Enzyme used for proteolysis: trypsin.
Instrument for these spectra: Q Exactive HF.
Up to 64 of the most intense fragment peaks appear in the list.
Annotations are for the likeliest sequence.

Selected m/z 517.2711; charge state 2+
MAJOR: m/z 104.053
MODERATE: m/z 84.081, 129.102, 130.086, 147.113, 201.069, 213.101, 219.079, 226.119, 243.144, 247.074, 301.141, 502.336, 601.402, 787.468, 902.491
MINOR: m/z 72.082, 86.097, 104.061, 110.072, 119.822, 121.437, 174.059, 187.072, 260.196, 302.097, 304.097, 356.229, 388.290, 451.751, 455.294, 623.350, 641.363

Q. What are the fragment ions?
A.
72.08,Imm-V
84.08,Imm-K-NH3
86.10,Imm-L/I
104.05,Imm-M
129.10,y1-H2O
130.09,y1-NH3
147.11,y1
187.07,GE internal
219.08,a2
243.14,NK internal
247.07,b2
260.20,y2
302.10,DGE internal
304.10,b3
356.23,NKL internal
388.29,y3
451.75,y8²⁺
455.29,VNKL internal
502.34,y4
601.40,y5
787.47,y7
902.49,y8

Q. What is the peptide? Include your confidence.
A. MDGEVNKLK
Assignment confidence: 0.99

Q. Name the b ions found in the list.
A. b2 and b3.

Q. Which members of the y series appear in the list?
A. y1, y2, y3, y4, y5, y7 and y8.

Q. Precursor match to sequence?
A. The mass error is +0.3 ppm, as the calculated m/z is 517.2710.

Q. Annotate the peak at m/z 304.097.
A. Peak at m/z 304.097, assigned b3: the first 3 residues (MDG), charge 1+.